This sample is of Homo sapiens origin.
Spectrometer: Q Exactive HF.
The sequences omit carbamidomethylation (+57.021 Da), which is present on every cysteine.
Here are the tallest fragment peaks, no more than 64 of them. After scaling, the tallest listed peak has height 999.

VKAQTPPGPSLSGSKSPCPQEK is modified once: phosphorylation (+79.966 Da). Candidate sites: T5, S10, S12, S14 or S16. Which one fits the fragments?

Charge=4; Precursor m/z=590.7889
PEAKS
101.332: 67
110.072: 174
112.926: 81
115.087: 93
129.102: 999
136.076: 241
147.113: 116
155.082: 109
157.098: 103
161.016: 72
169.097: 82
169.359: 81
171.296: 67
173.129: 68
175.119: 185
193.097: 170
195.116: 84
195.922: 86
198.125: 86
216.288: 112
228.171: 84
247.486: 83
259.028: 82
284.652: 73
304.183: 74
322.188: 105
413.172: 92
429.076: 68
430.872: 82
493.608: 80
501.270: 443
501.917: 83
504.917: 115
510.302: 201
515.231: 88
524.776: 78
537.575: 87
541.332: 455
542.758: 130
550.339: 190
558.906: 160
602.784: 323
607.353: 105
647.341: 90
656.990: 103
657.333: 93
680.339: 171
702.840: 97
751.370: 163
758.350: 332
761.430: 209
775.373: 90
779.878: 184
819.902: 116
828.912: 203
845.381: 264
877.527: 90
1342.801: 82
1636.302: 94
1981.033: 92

Checked against y13^2+ at 702.840, y14^2+ at 751.370 and y15^2+ at 779.878: T5 fits, no fit for S10. Evidence: y11^2+ at 602.784, y14^2+ at 751.370 and y15^2+ at 779.878. Fits T5. Does not fit S12. Take y11^2+ at 602.784, y14^2+ at 751.370 and y15^2+ at 779.878: this evidence fits T5 and not S14. Modification site T5, peptide VKAQT[Phospho]PPGPSLSGSKSPCPQEK.

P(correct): 0.99
Matched peaks: 129.102 [y1-H2O], 147.113 [y1], 228.171 [b2], 304.183 [b6-H3PO4^2+], 501.270 [y4], 510.302 [b5-H3PO4], 602.784 [y11^2+], 607.353 [b6-H3PO4], 702.840 [y13^2+], 751.370 [y14^2+], 758.350 [y6], 761.430 [b8-H3PO4], 779.878 [y15^2+], 819.902 [y16-NH3^2+], 845.381 [y7]